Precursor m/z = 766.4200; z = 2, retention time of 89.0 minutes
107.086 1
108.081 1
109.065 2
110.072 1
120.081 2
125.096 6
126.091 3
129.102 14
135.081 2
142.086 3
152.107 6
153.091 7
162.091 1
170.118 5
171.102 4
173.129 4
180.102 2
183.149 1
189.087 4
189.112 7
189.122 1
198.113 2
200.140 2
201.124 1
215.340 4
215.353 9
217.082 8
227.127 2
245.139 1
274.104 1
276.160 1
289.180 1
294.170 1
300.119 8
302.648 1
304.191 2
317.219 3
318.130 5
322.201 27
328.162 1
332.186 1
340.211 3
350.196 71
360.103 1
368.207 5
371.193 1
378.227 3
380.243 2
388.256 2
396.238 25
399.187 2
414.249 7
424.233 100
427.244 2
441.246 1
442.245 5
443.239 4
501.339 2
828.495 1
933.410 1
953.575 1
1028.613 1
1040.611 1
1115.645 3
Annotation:
mz,ion
300.119,b3-H2O+
217.082,b2+
318.130,b3+
189.087,a2+
317.219,y3+
1115.645,y11+
501.339,y5+
388.256,y4+
399.187,b4-H2O+
1028.613,y10+
189.122,y2+
828.495,y8+
Ranked matches:
* SETVSSLNNVLAKLG (confidence 0.90)
PTMs: none
Calculated monoisotopic mass: 1530.8253 Da
Error: +0.1 ppm
Bond coverage: 9 of 14
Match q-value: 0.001
Observed mass: 1530.825 Da
Stretches of unproven order: S1-E2, S6-L7, N8-V10, L14-G15

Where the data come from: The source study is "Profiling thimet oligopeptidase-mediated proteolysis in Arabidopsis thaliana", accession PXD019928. The sample originates from Arabidopsis thaliana. Sample conditions: strain: Col-0; material: leaf (rosette); genotype: wild type; time: 6 weeks; extract: TCA/acetone extract, SCX peptide enrichment. The protease used was trypsin. What were the spectra measured on? Q Exactive HF-X.